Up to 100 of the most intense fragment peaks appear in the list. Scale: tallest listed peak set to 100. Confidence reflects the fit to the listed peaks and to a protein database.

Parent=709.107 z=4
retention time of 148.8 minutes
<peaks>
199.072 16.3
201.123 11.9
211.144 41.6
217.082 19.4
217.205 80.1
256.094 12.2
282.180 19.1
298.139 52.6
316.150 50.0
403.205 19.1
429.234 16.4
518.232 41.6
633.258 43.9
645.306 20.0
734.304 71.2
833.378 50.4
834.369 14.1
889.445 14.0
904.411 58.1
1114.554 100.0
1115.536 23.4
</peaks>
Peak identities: 403.205: y3 +NNR, 518.232: y4 +D, 633.258: y5 +D, 734.304: y6 +T, 833.378: y7 +V, 904.411: y8 +A, 1114.554: y10 +PI, 217.082: b2 +DT, 316.150: b3 +V, 429.234: b4 +I, 645.306: b6 +TD, 199.072: b2-H2O, 298.139: b3-H2O, 201.123: int(TV), 211.144: int(PL), 282.180: int(API)
Best hit: DTVITDIMPLIYDSAAPIAVTDDNNR 0.90
Modified residues: none | Molecular formula: C122H197N31O44S | Theoretical neutral mass: 2832.3851 Da | Intensity explained: 81% | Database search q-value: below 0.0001 | Protein match: Quaternary amine transport ATP-binding protein (IGS65_002935, A0AAX1K3U8) | Location: 349-374 | Protein's organism: Streptococcus mutans | Observed mass: 2832.399 Da | Stretches of unproven order: D1-T2, T5-D6, I7-A16, P17-I18, N24-R26

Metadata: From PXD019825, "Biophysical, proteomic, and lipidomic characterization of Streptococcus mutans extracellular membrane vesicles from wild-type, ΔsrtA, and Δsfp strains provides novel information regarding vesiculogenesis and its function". Taxonomy: Streptococcus mutans serotype C. Conditions of this sample: material: cytoplasmic membrane; medium: Terleckyj defined medium; genotype: srtA deletion. enzyme=trypsin. MS instrument: Q Exactive HF.